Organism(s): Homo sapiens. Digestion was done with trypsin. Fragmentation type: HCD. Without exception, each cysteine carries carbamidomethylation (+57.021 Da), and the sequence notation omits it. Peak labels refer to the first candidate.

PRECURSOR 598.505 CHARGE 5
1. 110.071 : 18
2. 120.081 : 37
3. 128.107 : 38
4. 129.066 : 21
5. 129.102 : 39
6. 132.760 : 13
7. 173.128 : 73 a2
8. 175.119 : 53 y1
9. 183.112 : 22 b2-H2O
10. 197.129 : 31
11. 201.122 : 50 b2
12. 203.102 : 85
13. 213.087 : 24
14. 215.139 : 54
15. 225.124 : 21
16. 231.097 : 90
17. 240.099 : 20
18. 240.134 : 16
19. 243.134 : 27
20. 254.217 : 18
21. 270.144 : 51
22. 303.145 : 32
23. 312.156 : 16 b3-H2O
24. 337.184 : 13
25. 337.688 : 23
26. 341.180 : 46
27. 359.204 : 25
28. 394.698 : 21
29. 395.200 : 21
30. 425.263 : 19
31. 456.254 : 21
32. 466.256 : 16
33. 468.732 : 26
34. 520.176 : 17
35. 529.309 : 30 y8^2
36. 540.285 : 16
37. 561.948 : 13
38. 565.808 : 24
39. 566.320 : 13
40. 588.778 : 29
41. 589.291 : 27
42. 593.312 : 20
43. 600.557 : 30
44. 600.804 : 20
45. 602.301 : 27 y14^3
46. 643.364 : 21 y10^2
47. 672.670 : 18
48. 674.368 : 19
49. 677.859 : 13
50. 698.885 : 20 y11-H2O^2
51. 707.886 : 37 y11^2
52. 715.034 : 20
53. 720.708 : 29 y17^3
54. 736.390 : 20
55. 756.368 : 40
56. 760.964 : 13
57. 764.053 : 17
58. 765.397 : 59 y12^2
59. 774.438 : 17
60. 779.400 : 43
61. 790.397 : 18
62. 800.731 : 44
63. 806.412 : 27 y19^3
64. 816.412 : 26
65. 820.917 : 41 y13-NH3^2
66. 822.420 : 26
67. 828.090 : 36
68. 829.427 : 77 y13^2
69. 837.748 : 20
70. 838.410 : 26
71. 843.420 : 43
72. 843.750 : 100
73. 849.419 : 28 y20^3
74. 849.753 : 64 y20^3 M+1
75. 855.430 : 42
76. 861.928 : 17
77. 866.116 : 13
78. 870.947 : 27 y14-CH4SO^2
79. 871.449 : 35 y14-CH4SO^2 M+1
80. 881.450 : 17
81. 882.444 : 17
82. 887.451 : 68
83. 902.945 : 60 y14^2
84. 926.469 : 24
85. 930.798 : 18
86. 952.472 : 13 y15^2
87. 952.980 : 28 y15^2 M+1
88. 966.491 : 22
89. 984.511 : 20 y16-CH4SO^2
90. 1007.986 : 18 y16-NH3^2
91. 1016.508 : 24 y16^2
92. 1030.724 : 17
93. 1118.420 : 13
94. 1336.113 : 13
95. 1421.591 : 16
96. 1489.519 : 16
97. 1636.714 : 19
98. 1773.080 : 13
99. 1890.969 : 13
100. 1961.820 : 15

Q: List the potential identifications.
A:
#1 VTELEQEKQVM[Oxidation]QDELDRKEEQVLR: 0.99